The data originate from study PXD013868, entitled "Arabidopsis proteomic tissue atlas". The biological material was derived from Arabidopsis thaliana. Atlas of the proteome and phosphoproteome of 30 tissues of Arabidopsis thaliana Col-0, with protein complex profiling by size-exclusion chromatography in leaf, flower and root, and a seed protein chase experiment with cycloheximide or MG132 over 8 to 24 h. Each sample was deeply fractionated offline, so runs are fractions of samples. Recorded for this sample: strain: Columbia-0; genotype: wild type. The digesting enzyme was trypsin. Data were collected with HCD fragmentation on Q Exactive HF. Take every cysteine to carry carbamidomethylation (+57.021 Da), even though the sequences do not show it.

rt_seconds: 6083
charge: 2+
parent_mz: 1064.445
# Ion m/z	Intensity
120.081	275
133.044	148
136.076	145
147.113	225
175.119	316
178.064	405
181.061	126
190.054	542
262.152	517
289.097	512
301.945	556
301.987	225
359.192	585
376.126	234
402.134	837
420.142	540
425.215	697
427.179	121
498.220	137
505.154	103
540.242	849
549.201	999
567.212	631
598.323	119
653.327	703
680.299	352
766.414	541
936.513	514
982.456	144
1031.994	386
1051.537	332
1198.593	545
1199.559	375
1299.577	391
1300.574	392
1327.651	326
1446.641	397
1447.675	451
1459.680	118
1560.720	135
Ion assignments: 175.119 y1 +R, 262.152 y2 +S, 425.215 y3 +Y, 540.242 y4 +D, 653.327 y5 +L, 766.414 y6 +L, 936.513 y8 +GL, 1051.537 y9 +D, 1198.593 y10 +F, 1327.651 y11 +E, 289.097 b2 +CQ, 376.126 b3 +S, 505.154 b4-H2O, 133.044 a1, 120.081 immonium F, 136.076 immonium Y
Sequences that fit:
  CQSM(+15.99)MM(+15.99)EFDGLLLDYSR: possible, 55%
  CQSM(+15.99)M(+15.99)MEFDGLLLDYSR: unlikely, 35%
  CQSMM(+15.99)M(+15.99)EFDGLLLDYSR: unlikely, 5%
These differ only in where the modification sits.